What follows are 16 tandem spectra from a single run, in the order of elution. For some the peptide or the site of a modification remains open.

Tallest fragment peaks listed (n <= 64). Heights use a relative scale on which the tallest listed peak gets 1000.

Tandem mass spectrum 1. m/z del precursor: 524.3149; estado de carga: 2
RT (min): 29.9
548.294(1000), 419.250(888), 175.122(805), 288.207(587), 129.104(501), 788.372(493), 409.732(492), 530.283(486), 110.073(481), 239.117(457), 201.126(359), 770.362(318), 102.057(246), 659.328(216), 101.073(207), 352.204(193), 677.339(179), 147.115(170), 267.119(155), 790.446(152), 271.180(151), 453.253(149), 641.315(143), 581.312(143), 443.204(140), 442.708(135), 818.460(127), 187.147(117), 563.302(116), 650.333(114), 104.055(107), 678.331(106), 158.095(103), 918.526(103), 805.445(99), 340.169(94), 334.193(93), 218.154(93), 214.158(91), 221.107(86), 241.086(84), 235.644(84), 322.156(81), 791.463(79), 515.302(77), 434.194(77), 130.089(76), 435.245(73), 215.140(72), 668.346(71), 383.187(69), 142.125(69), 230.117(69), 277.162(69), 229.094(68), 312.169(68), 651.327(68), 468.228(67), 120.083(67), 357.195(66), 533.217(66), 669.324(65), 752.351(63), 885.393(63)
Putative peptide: KQASMVLAAK isolated at M+1
Match confidence: 0.35
Precursor neutral mass: 1046.615 Da (M+1 peak)
Peak assignments: 201.126 (y(2)-NH3) | 147.115 (y(1)) | 790.446 (y(8)) | 104.055 (imm M) | 918.526 (y(9)) | 218.154 (y(2)) | 515.302 (p-NH3++)

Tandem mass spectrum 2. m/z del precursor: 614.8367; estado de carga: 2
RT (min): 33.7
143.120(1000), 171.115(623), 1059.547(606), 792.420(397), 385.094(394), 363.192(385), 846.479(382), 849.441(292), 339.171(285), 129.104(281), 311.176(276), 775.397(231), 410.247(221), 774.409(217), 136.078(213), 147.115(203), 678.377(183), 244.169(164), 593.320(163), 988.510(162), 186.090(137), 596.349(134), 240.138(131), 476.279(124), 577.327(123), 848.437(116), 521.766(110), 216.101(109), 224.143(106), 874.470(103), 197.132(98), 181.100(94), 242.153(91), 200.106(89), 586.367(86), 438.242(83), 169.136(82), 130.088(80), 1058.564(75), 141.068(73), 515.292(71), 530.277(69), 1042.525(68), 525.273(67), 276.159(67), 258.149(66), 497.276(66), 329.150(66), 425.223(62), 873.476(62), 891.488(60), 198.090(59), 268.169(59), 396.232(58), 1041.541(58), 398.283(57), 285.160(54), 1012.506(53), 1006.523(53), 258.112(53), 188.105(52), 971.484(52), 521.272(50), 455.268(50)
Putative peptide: unidentified
Precursor neutral mass: 1227.659 Da

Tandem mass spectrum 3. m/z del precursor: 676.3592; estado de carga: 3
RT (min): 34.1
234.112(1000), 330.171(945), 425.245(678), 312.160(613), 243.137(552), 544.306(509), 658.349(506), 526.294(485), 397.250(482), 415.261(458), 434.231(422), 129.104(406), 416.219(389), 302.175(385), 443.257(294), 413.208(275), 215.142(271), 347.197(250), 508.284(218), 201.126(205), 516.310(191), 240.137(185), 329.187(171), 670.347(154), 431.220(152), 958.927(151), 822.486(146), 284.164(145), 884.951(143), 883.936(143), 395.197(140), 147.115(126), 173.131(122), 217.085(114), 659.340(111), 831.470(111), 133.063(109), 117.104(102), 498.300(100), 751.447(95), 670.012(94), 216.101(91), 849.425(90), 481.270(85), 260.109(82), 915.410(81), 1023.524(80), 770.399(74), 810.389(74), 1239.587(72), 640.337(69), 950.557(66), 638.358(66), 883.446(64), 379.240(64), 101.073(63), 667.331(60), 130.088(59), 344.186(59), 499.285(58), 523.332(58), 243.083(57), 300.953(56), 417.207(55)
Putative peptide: EKASASGTDTQQALDFTKK isolated at M+1
Match confidence: 0.90
Formula: C85H140N24O33
Bonds covered: 9 of 18
Source protein: Lipoteichoic acid synthase (ltaSB, A0A1D2LX46)
Precursor neutral mass: 2026.056 Da (M+1 peak)
Peak assignments: 312.160 (b(3)-NH3) | 129.104 (y(1)-H2O) | 416.219 (b(4)) | 240.137 (b(2)-H2O) | 329.187 (b(3)) | 670.347 (p-NH3+++) | 822.486 (y(7)) | 884.951 (y(17)++) | 147.115 (y(1)) | 751.447 (y(6)) | 670.012 (p-H2O+++) | 849.425 (y(16)++) | 770.399 (y(14)++) | 638.358 (y(5)) | 101.073 (imm Q) | 130.088 (y(1)-NH3) | 523.332 (y(4))

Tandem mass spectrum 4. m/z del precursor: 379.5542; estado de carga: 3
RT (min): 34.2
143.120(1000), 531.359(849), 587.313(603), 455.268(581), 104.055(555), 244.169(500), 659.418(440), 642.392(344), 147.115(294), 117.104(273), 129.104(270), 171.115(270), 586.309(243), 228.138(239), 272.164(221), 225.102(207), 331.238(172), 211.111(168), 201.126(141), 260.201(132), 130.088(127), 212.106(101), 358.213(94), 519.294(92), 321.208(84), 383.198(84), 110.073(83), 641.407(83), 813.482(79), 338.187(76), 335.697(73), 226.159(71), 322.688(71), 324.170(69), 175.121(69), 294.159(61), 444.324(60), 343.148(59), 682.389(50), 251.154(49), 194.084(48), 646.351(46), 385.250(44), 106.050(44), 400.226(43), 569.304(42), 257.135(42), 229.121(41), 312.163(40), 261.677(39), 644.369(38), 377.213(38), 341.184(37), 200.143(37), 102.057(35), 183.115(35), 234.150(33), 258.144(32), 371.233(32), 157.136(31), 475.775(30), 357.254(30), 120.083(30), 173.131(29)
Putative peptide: VSHLIEVT(-h2o)EK
Match confidence: 0.50
Lower-ranked matches: VSHLIE(-h2o)VTEK (prob. 0.20); VSHLIEVTE(-h2o)K (prob. 0.20)
Same sequence; the site is what is uncertain.
Source protein: Large ribosomal subunit protein uL30 (rpmD, A0A1D2L5G8)
Precursor neutral mass: 1135.641 Da
Peak assignments (first sequence): 587.313 (y(5)) | 147.115 (y(1)) | 129.104 (y(1)-H2O) | 130.088 (y(1)-NH3) | 519.294 (y(9)++) | 110.073 (imm H) | 813.482 (y(7)) | 324.170 (b(3)) | 294.159 (y(5)++) | 682.389 (y(6)-H2O) | 569.304 (y(5)-H2O) | 341.184 (y(3)-H2O) | 102.057 (imm E) | 475.775 (y(8)++)

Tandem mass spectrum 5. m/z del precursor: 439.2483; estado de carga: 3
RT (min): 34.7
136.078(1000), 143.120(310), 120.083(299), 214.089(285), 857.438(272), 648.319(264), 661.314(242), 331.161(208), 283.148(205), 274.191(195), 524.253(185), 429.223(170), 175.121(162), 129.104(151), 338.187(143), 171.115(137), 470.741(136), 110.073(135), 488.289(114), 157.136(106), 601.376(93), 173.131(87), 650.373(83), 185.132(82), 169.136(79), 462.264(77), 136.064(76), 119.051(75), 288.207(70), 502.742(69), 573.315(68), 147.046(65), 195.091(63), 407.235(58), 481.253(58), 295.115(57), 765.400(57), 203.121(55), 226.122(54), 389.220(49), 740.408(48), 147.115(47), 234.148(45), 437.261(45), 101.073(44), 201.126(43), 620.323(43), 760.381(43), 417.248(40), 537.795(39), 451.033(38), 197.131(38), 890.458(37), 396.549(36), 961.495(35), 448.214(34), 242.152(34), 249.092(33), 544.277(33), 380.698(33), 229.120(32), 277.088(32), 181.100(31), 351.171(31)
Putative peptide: AVALANKPNFDR
Match confidence: 0.90
Formula: C58H94N18O17
Error: +14.1 ppm
Bonds covered: 6 of 11
Precursor neutral mass: 1314.723 Da
Peak assignments: 143.120 (a(2)) | 120.083 (imm F) | 648.319 (y(5)) | 175.121 (y(1)) | 171.115 (b(2)) | 573.315 (y(10)++) | 481.253 (y(8)++) | 537.795 (y(9)++) | 890.458 (y(7)) | 961.495 (y(8)) | 242.152 (b(3))

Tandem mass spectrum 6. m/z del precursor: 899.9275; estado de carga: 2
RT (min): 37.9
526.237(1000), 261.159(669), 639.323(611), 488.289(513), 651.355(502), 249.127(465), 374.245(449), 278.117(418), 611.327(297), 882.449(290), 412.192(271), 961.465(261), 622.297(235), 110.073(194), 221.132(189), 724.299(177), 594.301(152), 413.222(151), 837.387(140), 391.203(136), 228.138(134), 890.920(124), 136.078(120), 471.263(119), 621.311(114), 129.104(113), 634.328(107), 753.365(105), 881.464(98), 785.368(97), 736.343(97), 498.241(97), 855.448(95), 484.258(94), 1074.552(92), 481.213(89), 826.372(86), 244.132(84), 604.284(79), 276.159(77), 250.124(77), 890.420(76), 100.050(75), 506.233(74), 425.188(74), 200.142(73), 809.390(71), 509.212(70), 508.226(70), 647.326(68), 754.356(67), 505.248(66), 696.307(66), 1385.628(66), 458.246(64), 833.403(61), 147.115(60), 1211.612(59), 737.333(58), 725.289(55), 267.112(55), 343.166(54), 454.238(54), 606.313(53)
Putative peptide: LDNEDHIGAWYAHEK isolated at M+1
Match confidence: 0.99
Formula: C80H112N22O26
Bonds covered: 11 of 14
Precursor neutral mass: 1797.840 Da (M+1 peak)
Peak assignments: 961.465 (y(8)) | 110.073 (imm H) | 724.299 (b(6)) | 413.222 (y(3)) | 837.387 (b(7)) | 890.920 (p-NH3++) | 136.078 (imm Y) | 129.104 (y(1)-H2O) | 785.368 (y(13)++) | 484.258 (y(4)) | 1074.552 (y(9)) | 826.372 (b(14)++) | 276.159 (y(2)) | 890.420 (p-H2O++) | 809.390 (a(7)) | 647.326 (y(5)) | 696.307 (a(6)) | 1385.628 (b(12)) | 833.403 (y(6)) | 147.115 (y(1)) | 1211.612 (y(10)) | 343.166 (b(3)) | 606.313 (y(10)++)

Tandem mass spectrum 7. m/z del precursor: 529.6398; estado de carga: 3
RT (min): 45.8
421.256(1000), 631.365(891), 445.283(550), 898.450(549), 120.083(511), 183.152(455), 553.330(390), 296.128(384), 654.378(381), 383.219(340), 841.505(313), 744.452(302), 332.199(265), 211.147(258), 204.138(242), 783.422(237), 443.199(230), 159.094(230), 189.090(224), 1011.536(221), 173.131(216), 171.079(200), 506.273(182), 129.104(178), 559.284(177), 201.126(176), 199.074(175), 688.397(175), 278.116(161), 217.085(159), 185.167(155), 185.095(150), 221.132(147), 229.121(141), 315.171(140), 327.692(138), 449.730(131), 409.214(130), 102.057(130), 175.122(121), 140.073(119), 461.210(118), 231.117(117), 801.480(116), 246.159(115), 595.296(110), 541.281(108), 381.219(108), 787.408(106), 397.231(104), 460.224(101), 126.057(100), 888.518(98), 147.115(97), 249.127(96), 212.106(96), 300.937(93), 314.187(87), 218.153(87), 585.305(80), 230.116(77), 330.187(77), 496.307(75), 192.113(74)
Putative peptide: VKDQNLSIEEVIAK isolated at M+1
Match confidence: 0.85
Formula: C69H120N18O24
Bonds covered: 6 of 13
Source protein: GTP pyrophosphokinase (rsh, A0A1D2KV69)
Precursor neutral mass: 1585.898 Da (M+1 peak)
Peak assignments: 211.147 (b(2)-NH3) | 129.104 (y(1)-H2O) | 201.126 (y(2)-NH3) | 688.397 (y(6)) | 102.057 (imm E) | 801.480 (y(7)) | 888.518 (y(8)) | 147.115 (y(1)) | 218.153 (y(2)) | 585.305 (b(5))

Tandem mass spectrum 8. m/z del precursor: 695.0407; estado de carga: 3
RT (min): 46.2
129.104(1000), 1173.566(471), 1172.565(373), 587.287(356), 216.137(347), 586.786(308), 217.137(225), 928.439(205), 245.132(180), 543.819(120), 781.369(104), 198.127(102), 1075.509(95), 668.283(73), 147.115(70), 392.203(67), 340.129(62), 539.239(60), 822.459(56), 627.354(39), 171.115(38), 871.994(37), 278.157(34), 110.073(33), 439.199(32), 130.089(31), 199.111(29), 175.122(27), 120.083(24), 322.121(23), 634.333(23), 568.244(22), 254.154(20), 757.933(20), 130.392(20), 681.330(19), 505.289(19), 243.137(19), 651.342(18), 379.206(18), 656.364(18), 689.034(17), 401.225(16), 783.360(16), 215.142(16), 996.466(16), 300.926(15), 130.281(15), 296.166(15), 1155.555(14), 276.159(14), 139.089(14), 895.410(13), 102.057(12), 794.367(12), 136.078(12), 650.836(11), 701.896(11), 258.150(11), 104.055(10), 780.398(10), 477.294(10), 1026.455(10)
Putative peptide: DSHVEIVTDTRPLTELEK isolated at M+1
Match confidence: 0.90
Formula: C89H148N24O33
Bonds covered: 10 of 17
Source protein: beta-N-acetylhexosaminidase (CNY62_00435, A0A1D2LK72)
Precursor neutral mass: 2082.100 Da (M+1 peak)
Peak assignments: 129.104 (y(1)-H2O) | 543.819 (y(9)++) | 147.115 (y(1)) | 340.129 (b(3)) | 822.459 (y(14)++) | 627.354 (y(16)+++) | 871.994 (y(15)++) | 110.073 (imm H) | 439.199 (b(4)) | 130.089 (y(1)-NH3) | 322.121 (b(3)-H2O) | 568.244 (b(5)) | 757.933 (y(13)++) | 681.330 (b(6)) | 656.364 (y(17)+++) | 689.034 (p-NH3+++) | 996.466 (b(9)) | 276.159 (y(2)) | 102.057 (imm E) | 258.150 (y(2)-H2O) | 780.398 (b(7))

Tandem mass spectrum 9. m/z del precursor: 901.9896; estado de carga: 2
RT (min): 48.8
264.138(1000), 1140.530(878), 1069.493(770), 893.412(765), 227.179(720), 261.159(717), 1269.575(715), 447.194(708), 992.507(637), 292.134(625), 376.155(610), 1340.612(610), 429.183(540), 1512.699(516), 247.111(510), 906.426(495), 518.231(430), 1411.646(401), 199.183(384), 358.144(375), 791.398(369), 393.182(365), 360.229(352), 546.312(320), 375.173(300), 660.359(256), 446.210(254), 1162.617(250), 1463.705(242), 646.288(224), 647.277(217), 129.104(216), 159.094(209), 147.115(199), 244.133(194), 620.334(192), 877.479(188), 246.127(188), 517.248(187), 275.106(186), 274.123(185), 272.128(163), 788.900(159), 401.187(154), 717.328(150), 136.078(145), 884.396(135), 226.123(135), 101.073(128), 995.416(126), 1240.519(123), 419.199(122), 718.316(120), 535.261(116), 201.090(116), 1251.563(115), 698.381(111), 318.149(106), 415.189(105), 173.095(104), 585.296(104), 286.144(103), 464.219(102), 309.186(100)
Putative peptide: ILIGDEGIN(deam)GTVSGTVEK
Match confidence: 0.90
Formula: C77H131N19O30
Error: +18.7 ppm
Bonds covered: 8 of 17
Source protein: tRNA uridine(34) hydroxylase (ybfQ, A0A1D2JTH6)
Precursor neutral mass: 1801.965 Da
Peak assignments: 227.179 (b(2)) | 992.507 (y(10)) | 199.183 (a(2)) | 1162.617 (y(12)) | 1463.705 (y(15)) | 129.104 (y(1)-H2O) | 147.115 (y(1)) | 620.334 (y(6)) | 877.479 (y(9)) | 788.900 (y(16)++) | 698.381 (b(7))

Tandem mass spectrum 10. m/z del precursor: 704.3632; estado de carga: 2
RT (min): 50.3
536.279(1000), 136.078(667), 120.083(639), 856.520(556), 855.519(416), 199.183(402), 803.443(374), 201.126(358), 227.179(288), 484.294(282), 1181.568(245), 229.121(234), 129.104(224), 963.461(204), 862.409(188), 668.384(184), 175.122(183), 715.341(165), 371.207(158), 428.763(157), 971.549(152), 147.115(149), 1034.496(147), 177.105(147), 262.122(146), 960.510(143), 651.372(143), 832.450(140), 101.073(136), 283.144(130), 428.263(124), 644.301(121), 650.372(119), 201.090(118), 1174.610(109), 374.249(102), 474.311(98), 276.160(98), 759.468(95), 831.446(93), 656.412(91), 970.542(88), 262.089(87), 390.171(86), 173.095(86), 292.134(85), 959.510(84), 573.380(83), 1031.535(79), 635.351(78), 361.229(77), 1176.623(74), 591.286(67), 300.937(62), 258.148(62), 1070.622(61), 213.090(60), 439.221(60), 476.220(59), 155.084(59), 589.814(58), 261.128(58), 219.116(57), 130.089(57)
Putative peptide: DLFNNPAVPYEK isolated at M+1
Match confidence: 0.99
Formula: C65H95N15O20
Bonds covered: 8 of 11
Source protein: Ethanolamine ammonia-lyase large subunit (eutB, A0A1D2LK93)
Precursor neutral mass: 1406.712 Da (M+1 peak)
Peak assignments: 536.279 (y(4)) | 136.078 (imm Y) | 120.083 (imm F) | 803.443 (y(7)) | 201.126 (a(2)) | 229.121 (b(2)) | 129.104 (y(1)-H2O) | 147.115 (y(1)) | 283.144 (internal NPA) | 276.160 (y(2)) | 390.171 (internal PYE) | 1031.535 (y(9)) | 635.351 (y(5)) | 258.148 (y(2)-H2O) | 439.221 (y(3)) | 130.089 (y(1)-NH3)

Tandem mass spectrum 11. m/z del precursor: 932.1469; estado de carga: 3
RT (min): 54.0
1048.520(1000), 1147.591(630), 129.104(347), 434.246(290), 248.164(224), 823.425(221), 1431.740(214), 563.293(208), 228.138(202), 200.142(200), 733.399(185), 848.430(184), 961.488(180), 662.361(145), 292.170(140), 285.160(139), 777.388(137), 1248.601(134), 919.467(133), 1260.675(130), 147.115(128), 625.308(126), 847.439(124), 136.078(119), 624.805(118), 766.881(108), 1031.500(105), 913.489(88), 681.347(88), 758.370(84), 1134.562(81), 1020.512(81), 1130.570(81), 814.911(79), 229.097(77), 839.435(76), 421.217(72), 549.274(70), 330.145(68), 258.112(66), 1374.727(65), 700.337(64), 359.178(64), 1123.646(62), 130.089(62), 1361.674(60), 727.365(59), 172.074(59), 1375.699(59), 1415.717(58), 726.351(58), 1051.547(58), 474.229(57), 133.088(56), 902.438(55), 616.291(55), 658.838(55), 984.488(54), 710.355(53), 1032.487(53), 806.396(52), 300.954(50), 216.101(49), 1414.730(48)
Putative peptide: YKEQIDAATNNLGNLVSNNGLEWTK isolated at M+2
Match confidence: 0.99
Formula: C121H190N34O42
Bonds covered: 22 of 24
Source protein: AI-2E family transporter (yubA, A0A1D2L8B7)
Precursor neutral mass: 2793.419 Da (M+2 peak)
Peak assignments: 1048.520 (y(9)) | 1147.591 (y(10)) | 129.104 (y(1)-H2O) | 434.246 (y(3)) | 248.164 (y(2)) | 823.425 (b(15)++) | 1431.740 (y(13)) | 563.293 (y(4)) | 228.138 (internal NL) | 200.142 (internal NL-CO) | 733.399 (y(6)) | 848.430 (b(7)) | 961.488 (y(8)) | 662.361 (b(5)) | 292.170 (b(2)) | 285.160 (internal NLG) | 777.388 (b(6)) | 1248.601 (b(11)) | 919.467 (b(8)) | 1260.675 (y(11)) | 147.115 (y(1)) | 625.308 (b(11)++ iso1) | 847.439 (y(7)) | 136.078 (imm Y) | 624.805 (b(11)++) | 766.881 (b(14)++) | 1031.500 (y(9)-NH3) | 681.347 (b(12)++) | 758.370 (b(14)-NH3++) | 1134.562 (b(10)) | 1020.512 (b(9)) | 1130.570 (y(10)-NH3) | 814.911 (b(15)-NH3++) | 229.097 (internal NN) | 421.217 (b(3)) | 549.274 (b(4)) | 330.145 (internal TNN) | 258.112 (internal EQ) | 1374.727 (y(12)) | 130.089 (y(1)-NH3) | 172.074 (internal GN) | 902.438 (b(8)-NH3) | 616.291 (b(11)-NH3++) | 216.101 (internal TN)

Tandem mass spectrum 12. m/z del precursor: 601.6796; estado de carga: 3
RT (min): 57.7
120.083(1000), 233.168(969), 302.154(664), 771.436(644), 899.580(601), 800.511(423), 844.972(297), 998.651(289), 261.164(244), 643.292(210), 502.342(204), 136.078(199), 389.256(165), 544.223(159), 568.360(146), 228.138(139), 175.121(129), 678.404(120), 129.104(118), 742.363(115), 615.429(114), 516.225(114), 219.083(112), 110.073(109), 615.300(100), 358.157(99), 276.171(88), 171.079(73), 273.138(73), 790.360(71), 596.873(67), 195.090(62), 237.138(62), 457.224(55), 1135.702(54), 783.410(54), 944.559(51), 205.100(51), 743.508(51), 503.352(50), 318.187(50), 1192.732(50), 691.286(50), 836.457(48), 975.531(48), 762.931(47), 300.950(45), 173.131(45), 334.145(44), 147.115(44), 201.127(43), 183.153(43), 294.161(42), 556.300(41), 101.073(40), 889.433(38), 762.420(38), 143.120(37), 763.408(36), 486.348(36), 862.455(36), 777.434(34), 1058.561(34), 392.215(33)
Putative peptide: LFGEYGHVVGQILLTR isolated at M+1
Match confidence: 0.99
Formula: C84H132N22O22
Bonds covered: 14 of 15
Source protein: Glutamate 5-kinase (proB, A0A1D2KX62)
Precursor neutral mass: 1802.017 Da (M+1 peak)
Peak assignments: 120.083 (imm F) | 233.168 (a(2)) | 771.436 (y(14)++) | 899.580 (y(8)) | 800.511 (y(7)) | 844.972 (y(15)++) | 998.651 (y(9)) | 261.164 (b(2)) | 502.342 (y(4)) | 136.078 (imm Y) | 389.256 (y(3)) | 568.360 (y(10)++) | 175.121 (y(1)) | 678.404 (y(12)++) | 615.429 (y(5)) | 110.073 (imm H) | 358.157 (internal YGH) | 276.171 (y(2)) | 596.873 (y(11)++) | 195.090 (internal GH) | 237.138 (internal HV) | 457.224 (internal YGHV) | 1135.702 (y(10)) | 205.100 (internal FG) | 318.187 (b(3)) | 1192.732 (y(11)) | 836.457 (y(15)-NH3++) | 762.931 (y(14)-NH3++) | 334.145 (internal FGE) | 294.161 (internal GHV) | 101.073 (imm Q)

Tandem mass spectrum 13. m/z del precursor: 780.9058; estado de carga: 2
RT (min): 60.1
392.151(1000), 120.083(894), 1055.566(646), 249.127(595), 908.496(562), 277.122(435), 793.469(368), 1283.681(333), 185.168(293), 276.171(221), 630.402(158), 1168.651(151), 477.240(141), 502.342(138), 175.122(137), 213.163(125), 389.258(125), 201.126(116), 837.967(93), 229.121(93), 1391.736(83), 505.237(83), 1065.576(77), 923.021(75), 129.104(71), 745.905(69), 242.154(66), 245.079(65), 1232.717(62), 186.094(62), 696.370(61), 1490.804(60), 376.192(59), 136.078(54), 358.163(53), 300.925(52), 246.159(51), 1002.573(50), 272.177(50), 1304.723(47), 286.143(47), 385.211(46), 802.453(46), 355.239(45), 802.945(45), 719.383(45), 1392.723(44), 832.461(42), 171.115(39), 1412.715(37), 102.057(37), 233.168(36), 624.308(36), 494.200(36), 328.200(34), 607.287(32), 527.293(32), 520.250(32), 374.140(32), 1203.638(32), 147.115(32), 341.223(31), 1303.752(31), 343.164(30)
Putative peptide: FEDLFDYQLITR isolated at M+1
Match confidence: 0.99
Formula: C73H106N16O22
Bonds covered: 11 of 11
Source protein: LysR family transcriptional regulator (BTBSAS_80106, A0A1D2LWC2)
Precursor neutral mass: 1559.797 Da (M+1 peak)
Peak assignments: 392.151 (b(3)) | 120.083 (imm F) | 1055.566 (y(8)) | 249.127 (a(2)) | 908.496 (y(7)) | 277.122 (b(2)) | 793.469 (y(6)) | 1283.681 (y(10)) | 276.171 (y(2)) | 630.402 (y(5)) | 1168.651 (y(9)) | 477.240 (a(4)) | 502.342 (y(4)) | 175.122 (y(1)) | 389.258 (y(3)) | 201.126 (internal DL-CO) | 229.121 (internal DL) | 505.237 (b(4)) | 242.154 (internal QL) | 245.079 (internal ED) | 376.192 (internal DLF) | 136.078 (imm Y) | 358.163 (internal EDL) | 355.239 (internal QLI) | 1412.715 (y(11)) | 102.057 (imm E) | 520.250 (internal DYQL) | 374.140 (b(3)-H2O)

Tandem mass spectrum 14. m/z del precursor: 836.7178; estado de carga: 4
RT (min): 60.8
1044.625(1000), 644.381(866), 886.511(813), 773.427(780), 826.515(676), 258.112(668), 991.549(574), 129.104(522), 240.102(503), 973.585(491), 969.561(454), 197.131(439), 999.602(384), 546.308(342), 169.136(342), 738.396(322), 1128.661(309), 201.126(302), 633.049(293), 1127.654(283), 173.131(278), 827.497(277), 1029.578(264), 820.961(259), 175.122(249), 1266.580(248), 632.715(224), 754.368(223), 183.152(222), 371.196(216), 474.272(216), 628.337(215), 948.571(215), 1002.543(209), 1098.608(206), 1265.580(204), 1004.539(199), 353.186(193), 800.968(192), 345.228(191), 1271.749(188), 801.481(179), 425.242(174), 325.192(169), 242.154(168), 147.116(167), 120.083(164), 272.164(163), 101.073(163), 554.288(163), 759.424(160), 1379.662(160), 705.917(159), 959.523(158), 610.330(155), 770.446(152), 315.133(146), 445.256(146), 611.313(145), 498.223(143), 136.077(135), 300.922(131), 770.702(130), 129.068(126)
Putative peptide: EQLPITSLKDTLSFETEALKEPLNVTGNVR isolated at M+1
Match confidence: 0.90
Formula: C147H244N38O50
Bonds covered: 12 of 29
Precursor neutral mass: 3342.842 Da (M+1 peak)
Peak assignments: 258.112 (b(2)) | 991.549 (y(27)+++) | 240.102 (b(2)-H2O) | 969.561 (y(9)) | 546.308 (y(5)) | 820.961 (y(15)++) | 175.122 (y(1)) | 371.196 (b(3)) | 1002.543 (y(18)++) | 1098.608 (y(10)) | 353.186 (b(3)-H2O) | 325.192 (internal PLN) | 120.083 (imm F) | 101.073 (imm Q) | 759.424 (y(7)) | 705.917 (y(13)++) | 770.446 (y(14)++) | 445.256 (y(4))

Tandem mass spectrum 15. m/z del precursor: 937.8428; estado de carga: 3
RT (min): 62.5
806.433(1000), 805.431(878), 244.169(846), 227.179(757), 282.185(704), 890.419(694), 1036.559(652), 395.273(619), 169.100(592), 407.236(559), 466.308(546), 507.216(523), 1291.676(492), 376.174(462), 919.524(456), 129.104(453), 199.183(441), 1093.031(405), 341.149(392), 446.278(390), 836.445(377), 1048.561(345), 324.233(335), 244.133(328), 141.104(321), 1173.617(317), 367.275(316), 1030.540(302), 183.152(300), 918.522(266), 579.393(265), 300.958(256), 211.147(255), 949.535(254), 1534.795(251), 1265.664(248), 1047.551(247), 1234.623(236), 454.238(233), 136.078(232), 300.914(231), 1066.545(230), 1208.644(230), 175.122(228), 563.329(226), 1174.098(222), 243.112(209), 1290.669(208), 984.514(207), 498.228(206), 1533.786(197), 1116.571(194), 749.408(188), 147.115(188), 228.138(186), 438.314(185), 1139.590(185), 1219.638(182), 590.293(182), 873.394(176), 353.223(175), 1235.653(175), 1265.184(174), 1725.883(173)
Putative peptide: APILALTYNKEAFN(deam)NLSLSWGVYPK isolated at M+1
Match confidence: 0.55
Lower-ranked matches: APILALTYNKEAFNN(deam)LSLSWGVYPK isolated at M+1 (prob. 0.25); APILALTYN(deam)KEAFNNLSLSWGVYPK isolated at M+1 (prob. 0.15)
Source protein: Pyruvate kinase (pyk, A0A1D2LXA8)
Precursor neutral mass: 2810.507 Da (M+1 peak)
Peak assignments (first sequence): 244.169 (y(2)) | 282.185 (b(3)) | 1036.559 (y(9)) | 395.273 (b(4)) | 169.100 (b(2)) | 407.236 (y(3)) | 466.308 (b(5)) | 129.104 (y(1)-H2O) | 836.445 (y(7)) | 324.233 (internal PIL) | 141.104 (a(2)) | 367.275 (a(4)) | 579.393 (b(6)) | 949.535 (y(8)) | 136.078 (imm Y) | 1208.644 (y(21)++) | 563.329 (y(5)) | 984.514 (y(17)++) | 1116.571 (y(19)++) | 749.408 (y(6)) | 147.115 (y(1)) | 438.314 (a(5)) | 1265.184 (y(22)++) | 1725.883 (y(15))

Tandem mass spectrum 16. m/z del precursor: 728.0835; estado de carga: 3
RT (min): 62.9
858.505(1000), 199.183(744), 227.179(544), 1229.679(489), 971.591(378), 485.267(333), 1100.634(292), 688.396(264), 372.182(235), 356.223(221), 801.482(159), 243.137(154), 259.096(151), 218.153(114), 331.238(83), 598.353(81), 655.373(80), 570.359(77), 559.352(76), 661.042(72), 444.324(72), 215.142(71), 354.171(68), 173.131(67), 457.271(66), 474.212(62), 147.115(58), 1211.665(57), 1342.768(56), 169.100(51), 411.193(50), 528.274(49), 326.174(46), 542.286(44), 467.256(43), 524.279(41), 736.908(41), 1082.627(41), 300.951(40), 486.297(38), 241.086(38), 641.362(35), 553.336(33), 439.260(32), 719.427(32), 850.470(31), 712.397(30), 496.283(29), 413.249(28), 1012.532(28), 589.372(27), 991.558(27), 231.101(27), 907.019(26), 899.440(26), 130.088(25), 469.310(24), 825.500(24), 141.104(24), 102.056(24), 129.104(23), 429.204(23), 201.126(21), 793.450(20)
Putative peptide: SIPALNLYDALNAHVSLITR isolated at M+1
Match confidence: 0.80
Precursor neutral mass: 2181.229 Da (M+1 peak)
Peak assignments: 655.373 (y(12)++) | 661.042 (y(18)+++) | 173.131 (a(2)) | 736.908 (y(13)++) | 553.336 (y(10)-H2O++) | 850.470 (y(15)++) | 413.249 (y(7)++) | 589.372 (y(5)) | 907.019 (y(16)++) | 825.500 (y(7)) | 201.126 (b(2)) | 793.450 (y(14)++)

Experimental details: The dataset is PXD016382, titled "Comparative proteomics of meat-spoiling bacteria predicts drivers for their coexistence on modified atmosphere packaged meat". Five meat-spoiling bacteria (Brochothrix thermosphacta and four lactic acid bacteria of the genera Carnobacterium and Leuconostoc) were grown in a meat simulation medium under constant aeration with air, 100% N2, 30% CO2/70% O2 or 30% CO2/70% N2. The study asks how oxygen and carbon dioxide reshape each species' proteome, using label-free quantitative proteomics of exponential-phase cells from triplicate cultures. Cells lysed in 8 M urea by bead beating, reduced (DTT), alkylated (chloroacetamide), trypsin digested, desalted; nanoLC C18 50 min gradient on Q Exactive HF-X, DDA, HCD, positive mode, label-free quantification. enzyme=trypsin. Which instrument and fragmentation? Q Exactive HF-X and HCD.